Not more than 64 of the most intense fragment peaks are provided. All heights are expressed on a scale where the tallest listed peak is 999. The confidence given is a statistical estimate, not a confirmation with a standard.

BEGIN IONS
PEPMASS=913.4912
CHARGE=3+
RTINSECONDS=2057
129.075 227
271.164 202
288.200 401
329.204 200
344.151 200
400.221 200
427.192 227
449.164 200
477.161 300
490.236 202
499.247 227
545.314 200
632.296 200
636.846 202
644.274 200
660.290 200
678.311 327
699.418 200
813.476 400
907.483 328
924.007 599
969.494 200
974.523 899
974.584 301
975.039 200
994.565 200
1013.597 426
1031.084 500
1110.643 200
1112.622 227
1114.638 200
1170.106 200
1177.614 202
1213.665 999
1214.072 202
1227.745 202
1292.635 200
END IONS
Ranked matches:
#1 ALQSDYITYIDDLLTSINAKPDLR: probable
PTMs: none | Chemical formula: C122H196N30O41 | Intensity explained: 38% | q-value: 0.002
Matched peaks: y17++ 974.523 | y16++ 924.007 | y18++ 1031.084 | y2+ 288.200 | parent-H2O+++ 907.483 | b6+ 678.311 | b4+ 400.221 | b6-H2O+ 660.290 | y6+ 699.418 | y10+ 1114.638 | y20++ 1170.106

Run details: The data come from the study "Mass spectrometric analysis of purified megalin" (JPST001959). Organism of origin: Rattus rattus. Megalin was purified from rat tissue and analysed by mass spectrometry to identify co-purified proteins that may be endogenous ligands. The study consists of a single run of the purified megalin preparation. Recorded for this sample: extract: purified megalin with co-purified proteins. The digest was prepared with trypsin. Instrument: TripleTOF 5600.